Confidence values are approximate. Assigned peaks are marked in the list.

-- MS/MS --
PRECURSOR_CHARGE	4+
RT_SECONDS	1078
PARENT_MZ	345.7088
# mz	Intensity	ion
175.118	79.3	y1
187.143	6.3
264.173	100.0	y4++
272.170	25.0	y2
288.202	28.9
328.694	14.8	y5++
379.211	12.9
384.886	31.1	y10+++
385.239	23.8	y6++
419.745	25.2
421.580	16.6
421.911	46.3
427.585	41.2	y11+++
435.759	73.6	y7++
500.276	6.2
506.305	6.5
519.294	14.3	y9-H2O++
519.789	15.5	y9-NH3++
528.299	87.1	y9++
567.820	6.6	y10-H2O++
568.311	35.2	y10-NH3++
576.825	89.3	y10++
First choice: VKPGQTIQ(+0.98)VRPR
How sure: confident, 99%
Competing matches: none
Mods: deamidation on Q8; Formula: C60H106N20O17; Calculated monoisotopic mass: 1378.8045 Da; Precursor error: +1.2 ppm; Intensity explained: 81%; Bond coverage: 9 of 11; Residues whose order the peaks leave open: G4-Q5, V9-R10

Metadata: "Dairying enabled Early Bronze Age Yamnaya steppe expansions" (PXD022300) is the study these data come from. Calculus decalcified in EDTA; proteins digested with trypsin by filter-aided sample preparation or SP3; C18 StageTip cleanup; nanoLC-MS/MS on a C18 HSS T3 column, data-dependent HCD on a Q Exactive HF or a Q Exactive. Sample conditions: organism: Homo sapiens; material: dental calculus (ancient). The digest was prepared with trypsin. MS instrument: Q Exactive HF.